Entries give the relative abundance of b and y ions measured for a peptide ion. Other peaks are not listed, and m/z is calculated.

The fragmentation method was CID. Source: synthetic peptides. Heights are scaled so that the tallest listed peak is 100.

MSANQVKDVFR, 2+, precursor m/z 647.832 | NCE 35
(219.080,5) <b2>
(290.117,3) <b3>
(322.187,24) <y2>
(404.160,11) <b4>
(421.256,100) <y3>
(437.708,11) <b8 2+>
(446.256,4) <y7 2+>
(487.242,2) <b9 2+>
(503.277,31) <y8 2+>
(532.218,14) <b5>
(536.283,79) <y4>
(538.796,82) <y9 2+>
(582.312,89) <y10 2+>
(631.287,17) <b6>
(664.378,98) <y5>
(759.382,4) <b7>
(763.446,80) <y6>
(874.409,69) <b8>
(891.505,31) <y7>
(973.477,11) <b9>
(1005.548,20) <y8>
(1076.585,12) <y9>
(1120.546,11) <b10>
(1163.617,8) <y10>

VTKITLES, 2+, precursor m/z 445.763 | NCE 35
(201.123,22) <b2>
(235.092,9) <y2>
(328.721,3) <b6 2+>
(329.218,7) <b3>
(348.177,13) <y3>
(393.242,100) <b7 2+>
(396.229,2) <y7 2+>
(442.302,1) <b4>
(543.350,20) <b5>
(562.308,9) <y5>
(656.434,26) <b6>
(690.403,60) <y6>
(785.477,54) <b7>
(791.451,16) <y7>

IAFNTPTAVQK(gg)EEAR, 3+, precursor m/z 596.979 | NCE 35
(185.128,7) <b2>
(246.156,3) <y2>
(332.197,3) <b3>
(373.693,2) <y5 2+>
(375.199,2) <y3>
(437.723,3) <y6 2+>
(446.240,3) <b4>
(487.257,3) <y7 2+>
(504.241,4) <y4>
(522.775,2) <y8 2+>
(547.287,4) <b5>
(573.299,1) <y9 2+>
(621.826,46) <y10 2+>
(672.349,16) <y11 2+>
(729.371,22) <y12 2+>
(746.379,5) <y5>
(772.391,2) <b13 2+>
(802.905,100) <y13 2+>
(816.425,1) <b8>
(838.424,22) <y14 2+>
(874.438,3) <y6>
(1242.644,1) <y10>

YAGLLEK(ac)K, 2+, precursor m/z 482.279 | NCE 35
(147.113,3) <y1>
(235.108,29) <b2>
(292.129,15) <b3>
(317.218,13) <y2>
(365.229,3) <y6 2+>
(400.747,2) <y7 2+>
(405.213,22) <b4>
(409.226,1) <b7 2+>
(446.261,25) <y3>
(518.297,13) <b5>
(559.345,68) <y4>
(647.340,7) <b6>
(672.429,10) <y5>
(729.451,100) <y6>
(800.488,13) <y7>
(817.445,9) <b7>

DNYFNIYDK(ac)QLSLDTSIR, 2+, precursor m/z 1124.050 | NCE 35
(375.235,11) <y3>
(393.140,5) <b3>
(476.283,20) <y4>
(540.209,8) <b4>
(591.310,42) <y5>
(601.841,2) <y10 2+>
(654.252,8) <b5>
(704.394,28) <y6>
(728.841,1) <b11 2+>
(740.886,3) <y12 2+>
(767.336,26) <b6>
(791.426,100) <y7>
(797.428,1) <y13 2+>
(828.899,2) <b13 2+>
(854.449,4) <y14 2+>
(886.412,9) <b14 2+>
(904.510,44) <y8>
(927.983,15) <y15 2+>
(930.399,10) <b7>
(980.452,8) <b16 2+>
(1009.515,11) <y16 2+>
(1032.568,41) <y9>
(1036.994,7) <b17 2+>
(1045.426,9) <b8>
(1066.537,3) <y17 2+>
(1202.674,21) <y10>
(1215.532,11) <b9>
(1317.701,37) <y11>
(1343.590,18) <b10>
(1456.674,46) <b11>
(1480.764,71) <y12>
(1543.706,10) <b12>
(1593.848,14) <y13>
(1656.790,7) <b13>
(1707.891,19) <y14>
(1771.817,6) <b14>
(1854.960,2) <y15>
(1872.865,7) <b15>

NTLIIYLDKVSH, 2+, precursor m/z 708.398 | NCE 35
(329.182,17) <b3>
(342.177,8) <y3>
(431.227,8) <y7 2+>
(442.266,33) <b4>
(470.272,25) <y4>
(537.813,17) <b9 2+>
(544.311,8) <y9 2+>
(555.350,25) <b5>
(585.299,100) <y5>
(587.348,8) <b10 2+>
(600.853,33) <y10 2+>
(630.864,42) <b11 2+>
(651.377,92) <y11 2+>
(698.383,25) <y6>
(831.497,17) <b7>
(861.446,67) <y7>
(946.524,25) <b8>
(974.531,58) <y8>
(1087.615,17) <y9>
(1173.688,25) <b10>
(1260.720,17) <b11>

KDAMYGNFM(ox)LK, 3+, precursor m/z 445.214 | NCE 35
(147.113,20) <y1>
(244.129,40) <b2>
(260.197,40) <y2>
(277.654,40) <y4 2+>
(305.139,40) <b5 2+>
(333.649,60) <b6 2+>
(334.675,80) <y5 2+>
(363.186,60) <y6 2+>
(390.671,40) <b7 2+>
(407.232,60) <y3>
(554.301,100) <y4>
(594.265,60) <b10 2+>
(609.270,80) <b5>
(666.292,40) <b6>
(668.344,60) <y5>
(725.365,40) <y6>

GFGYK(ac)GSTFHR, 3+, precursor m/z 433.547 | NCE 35
(205.097,8) <b2>
(352.677,1) <y6 2+>
(420.698,1) <b8 2+>
(519.262,4) <y8 2+>
(547.773,100) <y9 2+>

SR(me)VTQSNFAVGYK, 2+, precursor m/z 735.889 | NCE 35
(258.156,3) <b2>
(310.176,12) <y2>
(342.689,1) <y6 2+>
(357.224,2) <b3>
(367.198,47) <y3>
(443.227,3) <y8 2+>
(458.272,9) <b4>
(466.266,31) <y4>
(467.741,16) <b8 2+>
(503.259,7) <b9 2+>
(507.256,2) <y9 2+>
(537.303,15) <y5>
(552.793,3) <b10 2+>
(557.780,3) <y10 2+>
(581.304,5) <b11 2+>
(586.331,9) <b5>
(607.314,3) <y11 2+>
(662.836,4) <b12 2+>
(673.363,7) <b6>
(684.372,11) <y6>
(692.373,8) <y12 2+>
(787.406,14) <b7>
(798.414,3) <y7>
(885.446,10) <y8>
(934.474,17) <b8>
(1005.511,59) <b9>
(1013.505,4) <y9>
(1104.580,100) <b10>
(1114.553,9) <y10>
(1161.601,59) <b11>
(1213.621,13) <y11>
(1324.664,37) <b12>